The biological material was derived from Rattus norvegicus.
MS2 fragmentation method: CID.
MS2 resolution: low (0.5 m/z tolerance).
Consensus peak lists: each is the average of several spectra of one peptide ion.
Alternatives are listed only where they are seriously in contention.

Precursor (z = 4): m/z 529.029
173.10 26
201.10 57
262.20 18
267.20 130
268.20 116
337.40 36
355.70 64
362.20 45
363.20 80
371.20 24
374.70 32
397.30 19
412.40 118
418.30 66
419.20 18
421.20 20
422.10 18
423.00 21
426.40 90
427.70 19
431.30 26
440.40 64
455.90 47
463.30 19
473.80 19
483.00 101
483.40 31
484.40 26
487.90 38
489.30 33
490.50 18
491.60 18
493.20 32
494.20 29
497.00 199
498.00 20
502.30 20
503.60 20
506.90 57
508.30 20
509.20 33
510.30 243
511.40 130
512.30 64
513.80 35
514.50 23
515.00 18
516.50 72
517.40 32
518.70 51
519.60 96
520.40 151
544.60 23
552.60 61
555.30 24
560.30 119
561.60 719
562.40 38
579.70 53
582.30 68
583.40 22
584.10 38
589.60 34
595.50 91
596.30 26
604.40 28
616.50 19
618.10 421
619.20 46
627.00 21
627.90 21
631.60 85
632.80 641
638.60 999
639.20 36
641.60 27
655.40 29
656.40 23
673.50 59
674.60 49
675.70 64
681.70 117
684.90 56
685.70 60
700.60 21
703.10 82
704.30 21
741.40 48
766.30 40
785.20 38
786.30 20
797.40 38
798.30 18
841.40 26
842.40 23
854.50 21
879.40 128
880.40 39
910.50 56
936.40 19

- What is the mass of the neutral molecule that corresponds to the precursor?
  That works out to 2112.087 Da: (m/z − 1.00728) × 4.

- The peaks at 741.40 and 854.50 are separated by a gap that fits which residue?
  That is a gap of 113.10, so it matches leucine or isoleucine (L/I) (residue mass 113.08).

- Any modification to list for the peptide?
  Nope.

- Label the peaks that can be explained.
  418.30: y4
267.20: y5 2+ +D
604.40: y6 +A
741.40: y7 +H
854.50: y8 +I
561.60: y11 2+ +GPL
618.10: y12 2+ +L
412.40: y12 3+
703.10: y14 2+ +GI
595.50: y17 3+ +EHL
638.60: y18 3+ +E
681.70: y19 3+ +E
201.10: b2 +AE
766.30: b7
879.40: b8 +I
497.00: b9 2+ +L
173.10: a2
419.20: y4 M+1
880.40: b8 M+1

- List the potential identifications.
  #1 AEEEHLGILGPLIHADVGDK (0.99)

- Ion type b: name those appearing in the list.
  b2, b7, b8 and b9.

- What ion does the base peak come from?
  The signal at m/z 638.60 is annotated y18 3+: the last 18 residues (EEHLGILGPLIHADVGDK), charge 3+.